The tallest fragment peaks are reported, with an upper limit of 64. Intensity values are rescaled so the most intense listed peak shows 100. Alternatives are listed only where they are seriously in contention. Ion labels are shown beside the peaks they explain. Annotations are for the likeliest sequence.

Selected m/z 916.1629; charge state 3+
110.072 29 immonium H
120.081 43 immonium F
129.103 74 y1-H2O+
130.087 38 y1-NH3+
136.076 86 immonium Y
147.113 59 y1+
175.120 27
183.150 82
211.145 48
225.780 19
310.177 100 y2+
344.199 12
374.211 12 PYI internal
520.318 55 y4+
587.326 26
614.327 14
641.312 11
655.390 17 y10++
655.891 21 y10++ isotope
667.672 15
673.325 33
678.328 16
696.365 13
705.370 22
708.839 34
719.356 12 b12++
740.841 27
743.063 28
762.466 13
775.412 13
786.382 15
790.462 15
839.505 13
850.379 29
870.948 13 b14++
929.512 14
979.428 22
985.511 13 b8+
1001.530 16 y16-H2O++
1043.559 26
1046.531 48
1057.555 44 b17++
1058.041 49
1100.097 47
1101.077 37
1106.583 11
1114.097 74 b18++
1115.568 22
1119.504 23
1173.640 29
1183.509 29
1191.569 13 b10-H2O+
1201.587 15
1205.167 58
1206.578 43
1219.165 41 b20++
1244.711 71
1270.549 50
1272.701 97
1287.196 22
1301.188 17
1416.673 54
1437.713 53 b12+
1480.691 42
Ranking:
1) VLRPNFEEHSIDFRPYIIPIYK (strong)
Molecular formula: C131H196N32O33
Theoretical neutral mass: 2745.4643 Da
Precursor error: +1.0 ppm
Backbone bonds with an ion: 7 of 21
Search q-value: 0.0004
Precursor neutral mass: 2745.467 Da
Residues the ladder does not order: V1-E8, H9-D12, F13-R14, P15-I17, P19-I20

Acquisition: Sampled organism(s): Triticum aestivum. Conditions of this sample: material: protoplasts; genotype: transient expression of TaSGT1-GFP; treatment: bait TaSGT1-GFP; time: 16 h after transfection; extract: immunoprecipitation eluate. The peptides come from proteins digested with trypsin. Frag. method: HCD.